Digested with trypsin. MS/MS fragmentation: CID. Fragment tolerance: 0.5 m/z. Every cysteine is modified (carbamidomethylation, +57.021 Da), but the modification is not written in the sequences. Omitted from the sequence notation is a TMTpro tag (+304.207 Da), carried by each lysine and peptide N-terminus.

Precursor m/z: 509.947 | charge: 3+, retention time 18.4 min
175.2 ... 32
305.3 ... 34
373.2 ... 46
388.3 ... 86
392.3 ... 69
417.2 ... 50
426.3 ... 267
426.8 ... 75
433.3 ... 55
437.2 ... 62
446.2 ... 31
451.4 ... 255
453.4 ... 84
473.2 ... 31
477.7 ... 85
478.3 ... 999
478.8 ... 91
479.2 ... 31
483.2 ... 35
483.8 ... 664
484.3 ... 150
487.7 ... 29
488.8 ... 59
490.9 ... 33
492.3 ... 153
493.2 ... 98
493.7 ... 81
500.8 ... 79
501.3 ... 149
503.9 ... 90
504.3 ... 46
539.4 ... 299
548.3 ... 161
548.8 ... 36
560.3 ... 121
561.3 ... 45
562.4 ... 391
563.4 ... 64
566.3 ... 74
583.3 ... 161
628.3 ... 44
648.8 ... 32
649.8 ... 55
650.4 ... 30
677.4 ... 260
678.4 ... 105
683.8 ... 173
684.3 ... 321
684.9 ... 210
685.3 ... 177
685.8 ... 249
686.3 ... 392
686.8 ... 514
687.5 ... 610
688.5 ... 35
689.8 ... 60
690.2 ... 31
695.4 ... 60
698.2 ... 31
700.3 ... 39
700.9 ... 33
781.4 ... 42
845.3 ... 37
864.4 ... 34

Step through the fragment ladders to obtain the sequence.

The neutral mass calculated from the precursor m/z 509.947 and charge 3+ is 1526.819 Da.

The y ions, taken from the C-terminus, build up from water plus a proton (19.018):
y1 451.4: +432.4 = K(+304.21)
y2 566.3: +114.9 = D
y3 695.4: +129.1 = E
Taking the last y ion from MH+ leaves 832.4 = an unassigned stretch

Series: b; read from: N-terminus; start: a proton (1.007):
b ion 433.3: +432.3 = a gap, perhaps Q, or A + G, after taking off the terminal +304.21
b ion 562.4: +129.1 = E
b ion 677.4: +115.0 = D

Given the precursor mass, the b ion at 677.4 and the y ion at 695.4 break bonds that are 156.0 apart: R

Sequence with mass gaps: [432.3]EDREDK.

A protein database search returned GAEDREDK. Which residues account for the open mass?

Gap 432.3 -> [+304.2071]-GA (432.266)
Whole peptide: calculated 1526.819 Da, measured 1526.819.

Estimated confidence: 0.99
Peaks accounted for: y5^2+ (483.8), b3 (562.4), b7^2+ or y6-H2O^2+ (539.4), y4^2+ (426.3), b4 (677.4), y1 (451.4), y6^2+ or y2-H2O (548.3), b4 13C (678.4), y2 (566.3), b3 13C (563.4), y3 (695.4), b2 (433.3)